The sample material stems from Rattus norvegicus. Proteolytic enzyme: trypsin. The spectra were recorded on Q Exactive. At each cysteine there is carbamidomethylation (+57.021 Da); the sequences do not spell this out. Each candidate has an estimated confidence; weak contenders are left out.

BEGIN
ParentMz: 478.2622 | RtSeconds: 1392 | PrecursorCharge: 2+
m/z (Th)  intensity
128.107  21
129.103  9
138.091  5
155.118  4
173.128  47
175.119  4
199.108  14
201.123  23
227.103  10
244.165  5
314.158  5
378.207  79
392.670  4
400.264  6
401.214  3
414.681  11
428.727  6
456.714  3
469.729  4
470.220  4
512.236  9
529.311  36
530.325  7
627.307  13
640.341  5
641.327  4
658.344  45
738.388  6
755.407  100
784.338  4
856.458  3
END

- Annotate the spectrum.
  755.41 (y6); 378.21 (y6²⁺); 173.13 (a2); 658.34 (y5); 529.31 (y4); 201.12 (b2); 199.11 (internal TP); 227.10 (internal PE); 129.10 (y1-H2O); 400.26 (y3); 428.73 (y7²⁺); 738.39 (y6-NH3); 640.34 (y5-H2O); 244.17 (y2); 641.33 (y5-NH3); 856.46 (y7)

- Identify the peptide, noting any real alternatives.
  VTPEERPK (prob. 99%)

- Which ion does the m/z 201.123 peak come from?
  The peak at m/z 201.123 is b2: the first 2 residues (VT), charge 1+.

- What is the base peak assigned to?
  m/z 755.407, ion y6, the last 6 residues (PEERPK), charge 1+.